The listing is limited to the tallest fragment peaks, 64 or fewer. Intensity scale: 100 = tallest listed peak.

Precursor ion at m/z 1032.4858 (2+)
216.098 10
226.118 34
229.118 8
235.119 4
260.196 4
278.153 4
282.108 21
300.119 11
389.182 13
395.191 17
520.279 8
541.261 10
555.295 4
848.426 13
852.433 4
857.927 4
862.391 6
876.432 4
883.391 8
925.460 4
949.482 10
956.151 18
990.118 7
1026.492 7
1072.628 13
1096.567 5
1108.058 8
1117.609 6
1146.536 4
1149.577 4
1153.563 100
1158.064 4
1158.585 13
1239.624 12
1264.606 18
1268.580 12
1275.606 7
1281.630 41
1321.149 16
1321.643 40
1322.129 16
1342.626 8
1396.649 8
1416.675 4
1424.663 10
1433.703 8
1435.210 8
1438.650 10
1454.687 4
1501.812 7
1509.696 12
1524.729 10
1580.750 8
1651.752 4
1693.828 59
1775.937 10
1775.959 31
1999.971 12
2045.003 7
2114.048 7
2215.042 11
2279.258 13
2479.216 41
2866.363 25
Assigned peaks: b6 (555.295), y8 (852.433), y10 (1146.536), y11 (1275.606), y12 (1438.650), y13 (1509.696), y14 (1580.750), y15 (1651.752)
Candidate: VNAQAAAYEYMAAYIESAK [0.90]
Bond coverage: 7 of 18
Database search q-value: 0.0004
From protein: COP9 signalosome complex subunit 5 (NEMVEDRAFT_v1g182399, A7RVE8)
Position in protein: 104-122
Protein's organism: Nematostella vectensis
Measured neutral mass: 2062.957 Da

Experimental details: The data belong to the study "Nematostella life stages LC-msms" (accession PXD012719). Sample from Nematostella vectensis. The sample was digested using trypsin. The mass spectrometer was Q Exactive. Fragment peaks have been charge-reduced to 1+ wherever their charge could be determined.